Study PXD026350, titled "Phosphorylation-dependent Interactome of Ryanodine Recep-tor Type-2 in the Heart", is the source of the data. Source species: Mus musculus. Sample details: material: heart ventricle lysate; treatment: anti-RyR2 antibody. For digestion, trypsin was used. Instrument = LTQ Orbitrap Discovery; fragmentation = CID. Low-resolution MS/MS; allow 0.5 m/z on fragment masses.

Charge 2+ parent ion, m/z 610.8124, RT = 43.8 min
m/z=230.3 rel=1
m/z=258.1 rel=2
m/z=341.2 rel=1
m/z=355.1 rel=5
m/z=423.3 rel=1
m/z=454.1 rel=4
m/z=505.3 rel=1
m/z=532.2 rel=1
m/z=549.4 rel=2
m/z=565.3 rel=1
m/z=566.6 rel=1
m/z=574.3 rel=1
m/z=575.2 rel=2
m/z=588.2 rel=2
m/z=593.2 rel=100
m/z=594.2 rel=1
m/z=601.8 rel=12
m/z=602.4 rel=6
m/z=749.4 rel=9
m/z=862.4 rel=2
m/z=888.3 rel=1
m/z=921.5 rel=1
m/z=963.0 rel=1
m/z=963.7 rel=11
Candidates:
1. [+57.0215]-SITLFPDENK, likely, 70%
Observed mass: 1219.610 Da
Annotated peaks: b2 258.1, b4-H2O 454.1, parent-H2O^2 601.8, y6 749.4, y8 963.7